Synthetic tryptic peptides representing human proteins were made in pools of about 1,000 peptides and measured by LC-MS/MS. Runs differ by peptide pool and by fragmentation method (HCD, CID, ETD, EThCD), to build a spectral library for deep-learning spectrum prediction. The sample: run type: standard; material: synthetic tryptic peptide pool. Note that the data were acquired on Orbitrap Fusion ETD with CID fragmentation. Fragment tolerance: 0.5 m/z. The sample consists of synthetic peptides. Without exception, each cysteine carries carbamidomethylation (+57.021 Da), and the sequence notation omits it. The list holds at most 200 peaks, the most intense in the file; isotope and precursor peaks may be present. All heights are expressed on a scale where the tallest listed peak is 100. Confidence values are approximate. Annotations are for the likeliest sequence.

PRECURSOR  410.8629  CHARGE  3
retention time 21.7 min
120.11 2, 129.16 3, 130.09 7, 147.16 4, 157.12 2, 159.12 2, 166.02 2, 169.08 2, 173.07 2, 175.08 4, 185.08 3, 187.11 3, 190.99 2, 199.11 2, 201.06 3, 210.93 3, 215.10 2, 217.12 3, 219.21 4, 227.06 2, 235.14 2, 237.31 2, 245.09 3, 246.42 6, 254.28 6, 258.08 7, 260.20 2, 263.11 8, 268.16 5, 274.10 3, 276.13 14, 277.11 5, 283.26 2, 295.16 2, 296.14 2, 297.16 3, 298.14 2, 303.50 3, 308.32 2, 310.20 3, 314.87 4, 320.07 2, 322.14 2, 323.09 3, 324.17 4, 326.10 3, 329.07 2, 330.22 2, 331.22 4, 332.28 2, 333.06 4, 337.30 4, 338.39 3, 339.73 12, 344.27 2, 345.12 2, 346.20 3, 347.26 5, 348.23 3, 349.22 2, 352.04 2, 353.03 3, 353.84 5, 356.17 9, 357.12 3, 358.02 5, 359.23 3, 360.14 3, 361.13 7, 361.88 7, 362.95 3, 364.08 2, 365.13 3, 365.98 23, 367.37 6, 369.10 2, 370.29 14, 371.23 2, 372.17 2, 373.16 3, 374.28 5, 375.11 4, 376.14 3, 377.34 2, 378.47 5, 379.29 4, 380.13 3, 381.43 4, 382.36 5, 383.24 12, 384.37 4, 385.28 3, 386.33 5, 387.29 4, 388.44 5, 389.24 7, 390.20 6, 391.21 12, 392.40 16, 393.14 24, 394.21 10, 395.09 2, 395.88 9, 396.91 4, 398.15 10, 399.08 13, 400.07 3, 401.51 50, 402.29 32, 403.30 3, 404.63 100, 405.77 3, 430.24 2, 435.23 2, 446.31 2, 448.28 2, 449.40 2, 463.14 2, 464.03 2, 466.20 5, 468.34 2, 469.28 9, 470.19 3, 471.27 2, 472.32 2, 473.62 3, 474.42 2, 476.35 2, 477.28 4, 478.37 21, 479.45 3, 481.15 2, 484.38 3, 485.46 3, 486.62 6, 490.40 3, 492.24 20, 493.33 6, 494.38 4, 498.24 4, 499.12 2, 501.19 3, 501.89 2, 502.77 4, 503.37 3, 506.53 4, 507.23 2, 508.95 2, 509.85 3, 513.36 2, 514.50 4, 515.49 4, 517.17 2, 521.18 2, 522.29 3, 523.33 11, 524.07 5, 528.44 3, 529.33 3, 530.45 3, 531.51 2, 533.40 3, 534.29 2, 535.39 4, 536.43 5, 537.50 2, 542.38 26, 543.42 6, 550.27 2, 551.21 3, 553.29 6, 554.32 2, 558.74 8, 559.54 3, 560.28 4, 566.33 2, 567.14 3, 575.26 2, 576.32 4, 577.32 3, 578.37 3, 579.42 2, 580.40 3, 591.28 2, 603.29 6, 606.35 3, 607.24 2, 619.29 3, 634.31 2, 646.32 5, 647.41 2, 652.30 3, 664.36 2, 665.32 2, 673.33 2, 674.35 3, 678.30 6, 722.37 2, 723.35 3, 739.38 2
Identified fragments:
276.13: y_2 +EK
391.21: y_3 +D
492.24: y_4 +T
339.73: y_5 2+ +W
383.24: y_6 2+ +S
370.29: b_7 2+
478.37: b_9 2+ +TD
469.28: b_9-H2O 2+
493.33: y_4 isotope
Peptide call: AGHSLSWTDEK
P(correct): 99%
PTMs: none
Monoisotopic mass: 1229.5677 Da
Matched intensity: 12%
Bond coverage: 5 of 10
Precursor neutral mass: 1229.567 Da
Order not fixed by the main ion series: A1-L5, E10-K11